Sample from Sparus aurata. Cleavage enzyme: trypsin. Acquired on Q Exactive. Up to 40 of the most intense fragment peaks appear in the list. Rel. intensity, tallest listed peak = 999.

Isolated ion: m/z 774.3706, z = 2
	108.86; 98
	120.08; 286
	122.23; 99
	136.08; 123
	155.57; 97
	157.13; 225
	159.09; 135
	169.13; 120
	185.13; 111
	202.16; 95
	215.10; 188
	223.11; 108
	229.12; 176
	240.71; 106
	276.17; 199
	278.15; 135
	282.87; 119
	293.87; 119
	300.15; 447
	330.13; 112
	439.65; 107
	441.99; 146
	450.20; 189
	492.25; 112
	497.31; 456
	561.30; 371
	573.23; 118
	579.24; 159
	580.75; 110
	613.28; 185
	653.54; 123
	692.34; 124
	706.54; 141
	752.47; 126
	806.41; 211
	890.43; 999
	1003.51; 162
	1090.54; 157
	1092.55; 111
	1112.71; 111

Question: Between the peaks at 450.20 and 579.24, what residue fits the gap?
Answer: Observed difference: 129.04. Matching residue: glutamate (E). Residue mass: 129.04.

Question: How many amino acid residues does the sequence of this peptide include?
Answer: 15 residues long.

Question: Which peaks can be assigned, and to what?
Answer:
y2	278.15
int IEG	300.15
int DVD	330.13
y4	450.20
y5	579.24
int PTIEGD	613.28
y8	890.43
y9	1003.51
y10	1090.54

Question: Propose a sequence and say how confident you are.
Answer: GDVDASLPTIEGDMK (90%)

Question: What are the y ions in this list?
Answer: y2, y4, y5, y8, y9 and y10.

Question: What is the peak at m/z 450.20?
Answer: Ion y4 is the peak at m/z 450.20: the last 4 residues (GDMK), charge 1+.